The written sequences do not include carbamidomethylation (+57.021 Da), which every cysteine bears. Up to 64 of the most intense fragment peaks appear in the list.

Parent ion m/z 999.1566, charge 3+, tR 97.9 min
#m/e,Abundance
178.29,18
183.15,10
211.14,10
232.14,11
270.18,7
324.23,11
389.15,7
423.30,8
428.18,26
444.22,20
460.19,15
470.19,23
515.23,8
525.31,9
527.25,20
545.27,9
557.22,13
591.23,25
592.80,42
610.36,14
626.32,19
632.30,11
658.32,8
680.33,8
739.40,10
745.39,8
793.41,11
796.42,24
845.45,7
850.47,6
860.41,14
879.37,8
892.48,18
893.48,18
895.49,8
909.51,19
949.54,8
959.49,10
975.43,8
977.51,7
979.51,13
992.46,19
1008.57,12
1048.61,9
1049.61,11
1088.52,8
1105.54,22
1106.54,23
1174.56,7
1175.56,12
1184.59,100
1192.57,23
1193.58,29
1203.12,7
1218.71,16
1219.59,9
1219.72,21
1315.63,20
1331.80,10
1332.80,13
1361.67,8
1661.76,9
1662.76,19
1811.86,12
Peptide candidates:
* MEQAMPLSAFLFNSLMPQVDLSTPDGR (99%)
Molecular formula: C131H207N33O41S3
Theoretical neutral mass: 2994.4289 Da
Error: +6.4 ppm
Cleavages seen: 13 of 26
Source protein: DNA primase (dnaG, P0ABS6)
Taxon: Escherichia coli
Order taken from the database: M1-Q3, P6-L11, F12-L15, P17-Q18, P24-D25, G26-R27
Peak assignments:
232.14: y(2) +GR
444.22: y(4) +PD
545.27: y(5) +T
632.30: y(6) +S
745.39: y(7) +L
860.41: y(8) +D
959.49: y(9) +V
1184.59: y(11) +PQ
592.80: y(11)++
1315.63: y(12) +M
658.32: y(12)++
1203.12: y(22)++
389.15: b(3) +MEQ
460.19: b(4) +A
591.23: b(5) +M
1219.59: b(11)
1811.86: b(16)

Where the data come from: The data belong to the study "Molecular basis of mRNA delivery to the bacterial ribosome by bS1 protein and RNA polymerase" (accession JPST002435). The sample material stems from Escherichia coli. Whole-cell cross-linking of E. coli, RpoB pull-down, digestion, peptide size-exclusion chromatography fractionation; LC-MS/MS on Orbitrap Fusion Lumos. Recorded for this sample: fraction: peptide SEC fraction 6. Protein cleavage by trypsin. Instrument used: Orbitrap Fusion Lumos. Fragmentation used: HCD.